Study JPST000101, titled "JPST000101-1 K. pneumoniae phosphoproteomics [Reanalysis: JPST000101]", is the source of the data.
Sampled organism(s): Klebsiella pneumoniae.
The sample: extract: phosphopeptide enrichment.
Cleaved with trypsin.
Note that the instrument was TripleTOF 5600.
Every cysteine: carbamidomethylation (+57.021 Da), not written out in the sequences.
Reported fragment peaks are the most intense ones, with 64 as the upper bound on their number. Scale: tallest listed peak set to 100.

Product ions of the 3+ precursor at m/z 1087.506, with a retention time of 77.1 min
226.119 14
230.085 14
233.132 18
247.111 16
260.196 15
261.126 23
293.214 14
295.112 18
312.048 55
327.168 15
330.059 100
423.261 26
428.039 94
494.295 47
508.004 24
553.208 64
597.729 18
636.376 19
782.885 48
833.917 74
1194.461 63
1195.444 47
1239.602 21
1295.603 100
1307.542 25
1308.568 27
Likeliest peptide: M[+15.9949]FEEDPQTEAIVM[+15.9949]IGEIGGSAEEEAAAYIK
Assignment confidence: 90%
Calculated monoisotopic mass: 3259.4788 Da | Matched intensity: 35% | Bonds covered: 8 of 29 | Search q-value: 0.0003
Fragment annotation: 260.20 y2; 423.26 y3; 494.30 y4; 636.38 y6; 1295.60 y13; 295.11 b2; 1194.46 b10; 1307.54 b11; 1239.60 y24-H2O++; 327.17 PQT internal